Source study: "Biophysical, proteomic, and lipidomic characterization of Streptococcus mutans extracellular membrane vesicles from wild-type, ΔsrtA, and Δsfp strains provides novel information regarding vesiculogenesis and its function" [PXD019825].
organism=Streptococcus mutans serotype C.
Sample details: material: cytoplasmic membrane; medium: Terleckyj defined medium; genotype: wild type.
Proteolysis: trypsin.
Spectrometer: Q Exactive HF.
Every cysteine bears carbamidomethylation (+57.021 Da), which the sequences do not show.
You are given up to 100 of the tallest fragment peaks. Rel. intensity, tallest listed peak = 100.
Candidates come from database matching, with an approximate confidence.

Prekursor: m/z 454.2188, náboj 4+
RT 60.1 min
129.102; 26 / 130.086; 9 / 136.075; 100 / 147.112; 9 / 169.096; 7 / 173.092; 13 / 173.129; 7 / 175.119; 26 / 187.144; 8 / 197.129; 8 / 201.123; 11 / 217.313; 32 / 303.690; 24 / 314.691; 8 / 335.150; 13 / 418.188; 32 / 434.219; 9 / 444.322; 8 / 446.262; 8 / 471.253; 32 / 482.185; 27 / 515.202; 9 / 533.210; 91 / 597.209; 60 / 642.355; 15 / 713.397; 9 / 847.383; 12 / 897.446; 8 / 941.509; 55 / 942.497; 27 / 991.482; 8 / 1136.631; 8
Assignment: RKEIDLADYLDM[+15.9949]CR
Match confidence: strong
Other possibilities: none
PTMs: oxidation on M12 | Elemental formula: C75H124N22O26S2 | Bonds covered: 6 of 13 | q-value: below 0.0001 | Protein: Isoleucine--tRNA ligase (ileS, Q8DVD3) | Species: Streptococcus mutans | Observed mass: 1812.846 Da
Ion assignments:
mz,ion
136.075,Imm-Y
533.210,y4-CH4SO+
597.209,y4+
941.509,b8+
418.188,y3-CH4SO+
471.253,b8++
482.185,y3+
175.119,y1+
642.355,b5+
335.150,y2+